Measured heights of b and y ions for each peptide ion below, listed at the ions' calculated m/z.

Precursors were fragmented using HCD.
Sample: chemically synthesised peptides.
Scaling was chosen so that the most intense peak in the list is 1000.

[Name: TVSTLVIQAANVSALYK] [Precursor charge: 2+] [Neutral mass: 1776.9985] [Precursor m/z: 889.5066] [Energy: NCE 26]
#mass|INTENSITY|label
147.113|80|y1
201.123|200|b2
288.155|60|b3
310.176|150|y2
389.203|60|b4
423.260|160|y3
494.297|280|y4
502.287|230|b5
581.329|200|y5
601.356|210|b6
680.398|120|y6
714.440|50|b7
794.441|170|y7
865.478|440|y8
913.535|60|b9
936.515|510|y9
1064.573|610|y10
1177.658|1000|y11
1197.684|60|b12
1276.726|550|y12
1389.810|80|y13
1490.858|50|y14
1577.890|80|y15
//

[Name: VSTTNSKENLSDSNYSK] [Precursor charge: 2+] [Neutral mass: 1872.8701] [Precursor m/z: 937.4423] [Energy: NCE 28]
#mass|INTENSITY|label
234.145|667|y2
397.208|333|y3
598.283|1000|y5
793.868|333|y14++
800.342|667|y7
844.392|1000|y15++
847.416|333|b8
887.908|667|y16++
1027.469|667|y9
1074.543|333|b10
1156.512|667|y10
1276.602|333|b12
1284.607|333|y11
//

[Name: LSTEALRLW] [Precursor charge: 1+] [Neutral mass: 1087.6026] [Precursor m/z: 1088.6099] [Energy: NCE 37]
#mass|INTENSITY|label
201.123|180|b2
205.097|160|y1
302.171|70|b3
318.181|240|y2
431.214|280|b4
502.251|580|b5
587.366|170|y4
615.335|130|b6
658.404|680|y5
771.436|1000|b7
787.446|90|y6
884.520|180|b8
888.494|70|y7
975.526|40|y8
//

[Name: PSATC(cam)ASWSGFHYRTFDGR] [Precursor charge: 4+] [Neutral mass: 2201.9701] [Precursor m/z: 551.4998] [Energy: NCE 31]
#mass|INTENSITY|label
175.119|180|y1
185.092|90|b2
232.140|470|y2
256.129|40|b3
347.167|40|y3
351.174|50|y8+++
357.177|110|b4
448.214|100|y11+++
457.728|80|y7++
510.241|30|y12+++
517.208|70|b5
526.257|140|y8++
588.245|130|b6
599.791|100|y9++
628.302|540|y10++
671.818|1000|y11++
673.636|30|y17+++
675.277|110|b7
764.858|460|y12++
808.374|370|y13++
843.892|170|y14++
923.908|80|y15++
//

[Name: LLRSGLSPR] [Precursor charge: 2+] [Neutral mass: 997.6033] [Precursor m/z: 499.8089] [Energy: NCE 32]
#mass|INTENSITY|label
175.119|560|y1
227.175|250|b2
272.172|230|y2
359.204|140|y3
364.227|20|b7++
383.277|270|b3
386.725|260|y7++
412.753|30|b8++
443.267|150|y8++
470.309|70|b4
472.288|130|y4
527.330|80|b5
529.309|320|y5
616.341|1000|y6
640.414|290|b6
727.446|840|b7
772.442|20|y7
824.499|70|b8
//

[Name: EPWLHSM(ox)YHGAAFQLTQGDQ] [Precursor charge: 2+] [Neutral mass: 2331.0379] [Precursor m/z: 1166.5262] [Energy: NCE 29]
#mass|INTENSITY|label
147.076|474|y1
262.103|246|y2
319.125|281|y3
413.182|246|b3
447.183|754|y4
526.266|211|b4
548.231|1000|y5
661.315|386|y6
663.325|263|b5
772.343|351|b13++
789.374|263|y7
836.372|579|b14++
892.914|263|b15++
903.897|158|y16++
936.442|175|y8
943.438|333|b16++
1093.492|421|b19++
1102.005|263|y19++
1197.515|246|b9
1325.573|228|b11
1669.728|281|y15
1671.737|175|b14
1784.821|281|b15
1806.786|211|y16
//

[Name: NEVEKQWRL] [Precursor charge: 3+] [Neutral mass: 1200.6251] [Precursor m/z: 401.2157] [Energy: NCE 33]
#mass|INTENSITY|label
132.102|50|y1
244.093|100|b2
288.203|350|y2
301.674|10|y4++
365.722|290|y5++
430.243|230|y6++
474.282|890|y3
479.777|160|y7++
544.298|20|y8++
602.341|1000|y4
730.436|370|y5
859.478|250|y6
//

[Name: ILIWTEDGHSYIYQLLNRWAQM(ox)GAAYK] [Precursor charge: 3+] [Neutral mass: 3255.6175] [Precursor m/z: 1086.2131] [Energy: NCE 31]
#mass|INTENSITY|label
147.113|162|y1
227.175|1000|b2
310.176|189|y2
340.259|270|b3
381.213|108|y3
509.272|108|y5
526.339|27|b4
599.295|81|y10++
871.456|27|b7
1065.536|514|b9
1096.552|108|y18++
1152.568|27|b10
1165.081|54|y19++
1193.592|108|y20++
1251.105|81|y21++
1315.632|81|b11
1366.150|162|y23++
1428.716|108|b12
//

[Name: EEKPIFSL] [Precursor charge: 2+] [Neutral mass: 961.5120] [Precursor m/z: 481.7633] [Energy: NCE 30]
#mass|INTENSITY|label
132.102|930|y1
219.134|1000|y2
259.092|30|b2
366.202|70|y3
597.324|70|b5
704.434|100|y6
744.393|110|b6
831.425|60|b7
833.477|30|y7
//

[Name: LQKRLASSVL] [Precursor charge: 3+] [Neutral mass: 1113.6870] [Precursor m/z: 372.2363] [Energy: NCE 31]
#mass|INTENSITY|label
132.102|1000|y1
242.150|270|b2
355.737|80|b6++
370.245|70|b3
399.253|70|b7++
437.279|70|y8++
442.769|120|b8++
492.303|220|b9++
501.309|100|y9++
526.346|40|b4
639.430|40|b5
710.467|90|b6
745.457|300|y7
797.499|40|b7
884.531|170|b8
//

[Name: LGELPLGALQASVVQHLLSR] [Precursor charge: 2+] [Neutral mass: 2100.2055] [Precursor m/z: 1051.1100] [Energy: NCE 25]
#mass|INTENSITY|label
175.119|40|y1
262.151|30|y2
300.155|130|b3
375.235|40|y3
413.239|80|b4
488.319|40|y4
510.292|30|b5
623.376|30|b6
625.378|80|y5
751.435|110|b8
753.437|90|y6
844.994|1000|y16++
852.505|110|y7
864.519|70|b9
901.536|180|y17++
951.573|30|y8
992.578|100|b10
1038.605|150|y9
1063.615|70|b11
1109.643|160|y10
1237.701|190|y11
1350.785|140|y12
1421.822|110|y13
1478.844|140|y14
1688.981|200|y16
1726.985|30|b17
1840.069|30|b18
//

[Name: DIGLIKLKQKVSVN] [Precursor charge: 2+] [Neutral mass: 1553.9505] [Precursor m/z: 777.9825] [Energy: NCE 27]
#mass|INTENSITY|label
133.061|110|y1
229.118|420|b2
232.129|50|y2
286.140|200|b3
319.161|40|y3
399.224|270|b4
418.230|40|y4
512.308|100|b5
546.325|50|y5
569.371|50|b10++
578.874|50|y10++
618.906|300|b11++
635.416|60|y11++
640.403|20|b6
662.422|230|b12++
663.927|140|y12++
674.383|70|y6
711.956|1000|b13++
720.469|170|y13++
753.487|90|b7
802.478|90|y7
881.582|60|b8
915.562|90|y8
1009.640|50|b9
1043.657|140|y9
1137.735|70|b10
1156.741|60|y10
1236.804|70|b11
1323.836|30|b12
//

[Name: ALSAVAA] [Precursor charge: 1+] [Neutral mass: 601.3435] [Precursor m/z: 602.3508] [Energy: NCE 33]
#mass|INTENSITY|label
161.092|250|y2
185.128|688|b2
260.160|146|y3
272.160|833|b3
343.198|1000|b4
418.230|62|y5
442.266|479|b5
513.303|62|b6
//